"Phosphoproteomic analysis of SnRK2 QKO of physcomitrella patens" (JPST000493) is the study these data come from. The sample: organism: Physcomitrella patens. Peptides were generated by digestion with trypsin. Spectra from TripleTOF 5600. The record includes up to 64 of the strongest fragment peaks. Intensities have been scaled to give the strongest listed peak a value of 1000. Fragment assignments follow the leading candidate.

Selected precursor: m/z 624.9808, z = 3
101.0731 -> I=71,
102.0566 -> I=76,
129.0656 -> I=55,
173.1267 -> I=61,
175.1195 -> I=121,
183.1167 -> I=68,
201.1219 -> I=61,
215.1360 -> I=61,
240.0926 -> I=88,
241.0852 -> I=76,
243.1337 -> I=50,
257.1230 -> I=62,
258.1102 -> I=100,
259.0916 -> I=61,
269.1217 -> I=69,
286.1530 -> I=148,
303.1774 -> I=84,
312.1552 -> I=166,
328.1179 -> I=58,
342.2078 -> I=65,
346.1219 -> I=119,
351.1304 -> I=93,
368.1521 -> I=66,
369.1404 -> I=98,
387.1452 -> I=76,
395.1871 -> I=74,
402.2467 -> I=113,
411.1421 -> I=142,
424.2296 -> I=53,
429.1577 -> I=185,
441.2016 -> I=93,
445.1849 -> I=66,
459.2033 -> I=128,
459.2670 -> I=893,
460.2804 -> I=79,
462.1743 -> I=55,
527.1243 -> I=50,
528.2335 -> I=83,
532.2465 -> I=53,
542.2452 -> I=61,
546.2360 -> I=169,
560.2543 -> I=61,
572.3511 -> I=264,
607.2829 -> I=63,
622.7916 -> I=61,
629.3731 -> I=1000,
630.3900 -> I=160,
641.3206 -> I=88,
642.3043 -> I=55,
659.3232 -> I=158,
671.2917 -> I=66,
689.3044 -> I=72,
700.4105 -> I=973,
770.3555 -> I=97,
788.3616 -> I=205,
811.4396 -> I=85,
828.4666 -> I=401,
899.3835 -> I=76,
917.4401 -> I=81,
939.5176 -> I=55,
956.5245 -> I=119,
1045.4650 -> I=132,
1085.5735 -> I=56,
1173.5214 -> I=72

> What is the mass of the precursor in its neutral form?
1871.921 Da, i.e. (m/z − 1.00728) × 3.

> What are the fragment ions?
129.07	int. AG
173.13	a2
175.12	y1
201.12	b2
243.13	int. LE
257.12	int. QQ
258.11	int. EQ
259.09	int. EE
286.15	y2-NH3
303.18	y2
312.16	b3-H2O
346.12	int. TED
402.25	y3
445.18	b4
459.27	y4
528.23	b5-H2O
546.24	b5
572.35	y5
629.37	y6
641.32	b6-H2O
659.32	b6
700.41	y7
770.36	b7-H2O
788.36	b7
811.44	y8-NH3
828.47	y8
899.38	b8-H2O
956.52	y9
1045.47	b9
1085.57	y10
1173.52	b10

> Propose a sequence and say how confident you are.
VTEDTLEEQQAGIGVQR
P(correct): 0.99

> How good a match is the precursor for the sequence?
Taking 624.9814 as the calculated m/z, the error equals -1.0 ppm.

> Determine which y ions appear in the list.
y1, y2, y3, y4, y5, y6, y7, y8, y9 and y10.

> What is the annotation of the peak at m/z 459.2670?
The peak at m/z 459.2670 comes from y4, that is, the last 4 residues (GVQR), charge 1+.

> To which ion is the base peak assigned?
The peak at m/z 629.3731 is the ion y6, which here means the last 6 residues (GIGVQR), charge 1+.